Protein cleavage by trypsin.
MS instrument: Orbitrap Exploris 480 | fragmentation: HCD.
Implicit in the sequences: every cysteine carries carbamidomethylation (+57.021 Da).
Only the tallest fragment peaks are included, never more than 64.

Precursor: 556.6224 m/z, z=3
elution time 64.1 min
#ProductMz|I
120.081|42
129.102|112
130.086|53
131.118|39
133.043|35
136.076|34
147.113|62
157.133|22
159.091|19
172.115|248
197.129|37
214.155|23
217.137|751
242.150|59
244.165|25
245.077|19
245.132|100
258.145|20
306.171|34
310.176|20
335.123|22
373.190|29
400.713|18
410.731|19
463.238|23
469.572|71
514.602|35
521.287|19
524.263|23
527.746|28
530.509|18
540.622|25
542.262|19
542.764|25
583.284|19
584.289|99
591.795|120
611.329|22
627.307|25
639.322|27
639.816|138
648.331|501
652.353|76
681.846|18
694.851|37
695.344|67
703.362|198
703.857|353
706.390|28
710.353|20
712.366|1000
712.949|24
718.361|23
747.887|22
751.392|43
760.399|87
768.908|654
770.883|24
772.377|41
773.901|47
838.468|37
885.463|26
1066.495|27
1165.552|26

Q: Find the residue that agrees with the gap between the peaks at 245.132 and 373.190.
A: A residue mass of 128.059, that of glutamine (Q), matches the observed gap of 128.058.

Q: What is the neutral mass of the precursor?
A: 1666.845 Da, i.e. (m/z − 1.00728) × 3.

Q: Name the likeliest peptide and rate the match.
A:
1. MLQLVCRDRWYK: 99%

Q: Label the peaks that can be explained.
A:
y10^2 712.366
a2 217.137
y11^2 768.908
y9^2 648.331
y10-17^2 703.857
y10-18^2 703.362
y8^2 591.795
y1-18 129.102
b2 245.132
y11-17^2 760.399
y4 652.353
y1 147.113
internal-LQ 242.150
y1-17 130.086
Imm-C(cam) 133.043
Imm-Y 136.076
b3 373.190
y7-17 1066.495
y8-17 1165.552
y7^2 iso1 542.764
internal-LQ-28 214.155
y2 310.176
y7^2 542.262
Imm-W 159.091
y8-17^2 583.284

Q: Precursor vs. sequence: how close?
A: Using the theoretical m/z of 556.6218, one obtains an error of +1.1 ppm.

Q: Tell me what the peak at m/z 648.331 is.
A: The peak at m/z 648.331 comes from y9^2, that is, the last 9 residues (LVCRDRWYK), charge 2+.

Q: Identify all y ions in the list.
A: y1, y2, y4, y7, y8, y9, y10 and y11.

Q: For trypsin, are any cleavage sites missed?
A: Cleavage was missed after R7 and R9, for a total of 2.